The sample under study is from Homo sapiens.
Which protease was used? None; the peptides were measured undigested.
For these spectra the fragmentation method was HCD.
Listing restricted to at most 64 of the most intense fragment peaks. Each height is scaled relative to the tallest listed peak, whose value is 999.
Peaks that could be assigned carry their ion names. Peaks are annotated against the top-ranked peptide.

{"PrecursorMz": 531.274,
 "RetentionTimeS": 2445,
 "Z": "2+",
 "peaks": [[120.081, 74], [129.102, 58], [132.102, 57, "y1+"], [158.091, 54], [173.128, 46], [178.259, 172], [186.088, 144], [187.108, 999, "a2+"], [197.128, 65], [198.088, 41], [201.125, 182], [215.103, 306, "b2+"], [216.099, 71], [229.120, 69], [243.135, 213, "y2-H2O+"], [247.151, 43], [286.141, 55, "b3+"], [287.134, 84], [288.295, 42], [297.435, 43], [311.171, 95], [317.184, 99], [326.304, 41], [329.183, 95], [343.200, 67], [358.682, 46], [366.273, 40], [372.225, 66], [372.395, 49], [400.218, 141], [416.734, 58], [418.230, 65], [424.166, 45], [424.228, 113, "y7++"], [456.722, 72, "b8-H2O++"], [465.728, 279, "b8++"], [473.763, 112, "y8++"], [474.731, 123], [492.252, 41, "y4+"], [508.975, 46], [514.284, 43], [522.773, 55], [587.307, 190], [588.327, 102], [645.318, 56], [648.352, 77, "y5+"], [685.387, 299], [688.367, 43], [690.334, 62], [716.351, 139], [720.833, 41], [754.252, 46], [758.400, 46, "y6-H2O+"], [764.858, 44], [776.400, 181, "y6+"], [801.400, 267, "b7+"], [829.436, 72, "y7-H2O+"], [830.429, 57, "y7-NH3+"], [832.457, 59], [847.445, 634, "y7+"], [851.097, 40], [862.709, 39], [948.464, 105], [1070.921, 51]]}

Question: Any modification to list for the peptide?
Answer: The answer is no.

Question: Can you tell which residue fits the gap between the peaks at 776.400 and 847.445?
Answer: The spacing of 71.045 matches alanine (A), whose residue mass is 71.037.

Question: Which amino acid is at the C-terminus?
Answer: The residue is leucine or isoleucine (L/I).

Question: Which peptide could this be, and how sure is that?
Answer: DVAQRCKEL, confident, 99%

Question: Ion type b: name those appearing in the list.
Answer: b2, b3, b7 and b8.

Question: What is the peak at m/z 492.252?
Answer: It is y4+ at m/z 492.252: the last 4 residues (CKEL), charge 1+.

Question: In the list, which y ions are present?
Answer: y1, y4, y5, y6, y7 and y8.

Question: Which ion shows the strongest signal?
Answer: m/z 187.108 is due to a2+, that is, the first 2 residues (DV), charge 1+, minus CO.